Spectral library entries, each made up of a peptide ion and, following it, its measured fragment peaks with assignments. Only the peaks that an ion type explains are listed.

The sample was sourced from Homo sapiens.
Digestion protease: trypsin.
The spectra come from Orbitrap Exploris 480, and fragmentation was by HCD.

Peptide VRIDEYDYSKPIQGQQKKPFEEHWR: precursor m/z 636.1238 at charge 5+
  120.081,108 <b2-NH3++>
  136.076,1000 <immonium Y>
  175.119,141 <y1>
  183.149,236 <PI-CO internal>
  211.145,87 <PI internal>
  216.134,207 <SK internal>
  239.150,96 <b2-NH3>
  249.633,79 <y3++>
  251.103,79 <YS internal>
  361.198,117 <y2>
  484.288,153 <b4>
  498.258,124 <y3>
  500.735,167 <y7++>
  564.786,91 <y8++>
  613.329,455 <b5>
  627.296,124 <y4>
  632.719,133 <precursor-NH3^5>
  632.923,151 <precursor-NH3^5 isotope>
  633.121,174 <precursor-NH3^5 2nd isotope>
  633.317,85 <precursor-NH3^5 3rd isotope>
  679.369,100 <y16+++>
  684.345,107 <y10-NH3++>
  708.376,84 <y17+++>
  748.379,94 <y11-NH3++>
  756.343,107 <y5>
  762.734,77 <y18+++>
  776.389,119 <b6>
  785.399,191 <y12++>
  840.917,138 <y13-NH3++>
  841.417,156 <y13-NH3++ isotope>
  849.431,174 <y13++>
  891.419,591 <b7>
  954.496,266 <y15++>
  1000.462,474 <y7>
  1054.487,151 <b8>
  1128.556,82 <y8>
  1141.514,189 <b9>
Certainty: 99%